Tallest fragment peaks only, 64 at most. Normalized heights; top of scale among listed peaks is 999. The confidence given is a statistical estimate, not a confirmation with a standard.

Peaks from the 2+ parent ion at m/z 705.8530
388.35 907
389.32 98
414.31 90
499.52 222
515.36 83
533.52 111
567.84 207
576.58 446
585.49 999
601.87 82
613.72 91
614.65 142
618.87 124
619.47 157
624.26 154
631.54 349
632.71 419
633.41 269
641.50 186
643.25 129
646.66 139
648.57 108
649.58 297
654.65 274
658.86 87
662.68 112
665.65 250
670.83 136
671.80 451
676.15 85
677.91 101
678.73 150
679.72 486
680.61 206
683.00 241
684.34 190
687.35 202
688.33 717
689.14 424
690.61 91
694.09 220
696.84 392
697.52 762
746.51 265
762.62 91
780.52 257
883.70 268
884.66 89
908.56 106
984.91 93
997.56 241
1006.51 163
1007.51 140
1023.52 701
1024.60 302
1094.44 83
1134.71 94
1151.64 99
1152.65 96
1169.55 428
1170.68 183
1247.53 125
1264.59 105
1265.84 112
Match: LKGDNHDQDAGIK
Estimated confidence: 0.99
Modified residues: none; Precursor mass error: +1.1 ppm; Cleavages seen: 10 of 12; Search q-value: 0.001; Observed mass: 1409.691 Da; Stretches of unproven order: G3-D4, A10-G11
Labelled peaks:
| m/z | ion |
|---|---|
| 388.35 | y4 |
| 389.32 | y4 M+1 |
| 414.31 | b4 |
| 499.52 | y9^2+ |
| 576.58 | b11^2+ or y11-H2O^2+ |
| 585.49 | y11^2+ |
| 631.54 | y6 |
| 649.58 | y12^2+ |
| 665.65 | b6 |
| 696.84 | p-H2O^2+ |
| 746.51 | y7 |
| 780.52 | b7 |
| 883.70 | y8 |
| 884.66 | y8 M+1 |
| 908.56 | b8 |
| 997.56 | y9 |
| 1006.51 | b9-NH3 |
| 1023.52 | b9 |
| 1024.60 | b9 M+1 |
| 1151.64 | b11 |
| 1169.55 | y11 |
| 1170.68 | y11 M+1 |
| 1264.59 | b12 |

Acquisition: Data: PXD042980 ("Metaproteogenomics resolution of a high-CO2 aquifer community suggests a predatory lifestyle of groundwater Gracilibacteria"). Conditions of this sample: organism: groundwater microbial community; material: filtered groundwater biomass; setting: high-CO2 cold-water geyser groundwater; extract: SDS protein extract, in-gel tryptic digest. The digesting enzyme was trypsin. MS/MS on LTQ Orbitrap Elite, fragmentation by CID. Fragment m/z values are accurate only to about 0.5.